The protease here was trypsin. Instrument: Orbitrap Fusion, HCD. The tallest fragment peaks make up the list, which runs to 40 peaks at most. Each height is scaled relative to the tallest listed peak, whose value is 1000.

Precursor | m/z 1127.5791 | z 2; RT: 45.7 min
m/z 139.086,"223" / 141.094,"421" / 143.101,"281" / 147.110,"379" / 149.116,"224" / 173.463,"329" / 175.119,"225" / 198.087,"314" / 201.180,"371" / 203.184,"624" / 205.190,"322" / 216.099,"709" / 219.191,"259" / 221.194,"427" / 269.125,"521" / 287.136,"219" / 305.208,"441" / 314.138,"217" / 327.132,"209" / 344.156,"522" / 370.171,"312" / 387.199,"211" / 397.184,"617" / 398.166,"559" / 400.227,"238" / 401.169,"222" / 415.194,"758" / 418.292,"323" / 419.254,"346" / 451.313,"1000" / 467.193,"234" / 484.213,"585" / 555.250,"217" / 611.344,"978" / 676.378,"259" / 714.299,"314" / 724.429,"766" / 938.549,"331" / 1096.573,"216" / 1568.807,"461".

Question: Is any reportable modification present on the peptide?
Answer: Yes, this peptide carries carbamidomethylation on C18 and an iTRAQ 8-plex tag on K19.

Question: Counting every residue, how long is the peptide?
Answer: 19 residues in total.

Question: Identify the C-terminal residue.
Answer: That is lysine (K).

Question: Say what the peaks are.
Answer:
451.313 y1
611.344 y2
724.429 y3
938.549 y5
1568.807 y11
216.099 b2
287.136 b3
344.156 b4
415.194 b5
198.087 b2-H2O
269.125 b3-H2O
327.132 b4-NH3
397.184 b5-H2O
398.166 b5-NH3
387.199 a5

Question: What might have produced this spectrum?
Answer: {"NTAGAISAPSESTETIIC(cam)K(itraq8)": "near certain, 99%"}

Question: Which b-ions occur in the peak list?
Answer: b2, b3, b4 and b5.

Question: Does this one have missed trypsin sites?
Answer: No site was missed.